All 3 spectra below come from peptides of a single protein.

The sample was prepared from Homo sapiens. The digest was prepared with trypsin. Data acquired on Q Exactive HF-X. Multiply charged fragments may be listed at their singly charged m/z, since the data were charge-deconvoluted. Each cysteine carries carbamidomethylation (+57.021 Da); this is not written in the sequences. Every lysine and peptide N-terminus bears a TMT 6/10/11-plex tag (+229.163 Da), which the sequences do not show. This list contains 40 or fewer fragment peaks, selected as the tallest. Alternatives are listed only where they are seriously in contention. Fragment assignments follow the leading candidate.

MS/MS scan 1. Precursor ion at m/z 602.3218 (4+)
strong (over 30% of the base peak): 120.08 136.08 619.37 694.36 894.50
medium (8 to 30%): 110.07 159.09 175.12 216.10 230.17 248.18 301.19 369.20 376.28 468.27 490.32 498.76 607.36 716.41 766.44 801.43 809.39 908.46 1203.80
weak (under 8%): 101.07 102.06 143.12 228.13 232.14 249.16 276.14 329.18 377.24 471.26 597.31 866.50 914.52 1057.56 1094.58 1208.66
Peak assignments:
mz,ion
175.12,y1
232.14,y2
369.20,y3
468.27,y4
597.31,y5
694.36,y6
809.39,y7
908.46,y8
377.24,b1
490.32,b2
619.37,b3
766.44,b4
894.50,b5
1057.56,b6
866.50,a5
216.10,internal TGG
228.13,internal GGL
276.14,internal FQ
329.18,internal LTGG
101.07,imm Q
102.06,imm E
110.07,imm H
120.08,imm F
136.08,imm Y
230.17,intact tag
ID: FLEFQYLTGGLVDPEVHGR [near certain]

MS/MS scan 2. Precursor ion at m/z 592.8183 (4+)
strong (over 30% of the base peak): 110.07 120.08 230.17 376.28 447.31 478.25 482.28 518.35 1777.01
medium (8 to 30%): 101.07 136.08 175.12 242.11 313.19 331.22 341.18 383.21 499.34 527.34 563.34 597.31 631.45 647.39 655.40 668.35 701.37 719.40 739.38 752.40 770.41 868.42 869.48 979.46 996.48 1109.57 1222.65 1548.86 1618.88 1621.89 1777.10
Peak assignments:
mz,ion
175.12,y1
383.21,y3
482.28,y4
597.31,y5
668.35,y6
739.38,y7
868.42,y8
996.48,y9
1109.57,y10
1222.65,y11
331.22,b1
478.25,b2
719.40,b4
979.46,y9-NH3
527.34,b3-CH4SO
655.40,b4-CH4SO
563.34,a3
242.11,internal PSG
341.18,internal PSGV
101.07,imm Q
110.07,imm H
230.17,intact tag
ID: TM(ox)IQSPSGVILQEAADVHAR [near certain]

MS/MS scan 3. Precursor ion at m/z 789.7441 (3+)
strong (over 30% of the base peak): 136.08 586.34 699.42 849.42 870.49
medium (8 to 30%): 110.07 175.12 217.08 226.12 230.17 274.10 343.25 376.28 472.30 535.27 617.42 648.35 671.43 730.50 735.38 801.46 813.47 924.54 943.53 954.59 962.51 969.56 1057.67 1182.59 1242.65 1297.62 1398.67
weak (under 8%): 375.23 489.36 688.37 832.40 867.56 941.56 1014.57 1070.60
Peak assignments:
mz,ion
175.12,y1
375.23,y3
535.27,y4
648.35,y5
735.38,y6
849.42,y7
962.51,y8
1182.59,y10
1297.62,y11
1398.67,y12
343.25,b1
472.30,b2
586.34,b3
699.42,b4
813.47,b5
870.49,b6
969.56,b7
1070.60,b8
1242.65,b10
832.40,y7-NH3
671.43,a4
941.56,a7
217.08,internal TD
274.10,internal TDG
136.08,imm Y
230.17,intact tag
ID: LENINGVTDGYLNSLCTVR [near certain]

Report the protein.
Desmoplakin (DSP, P15924).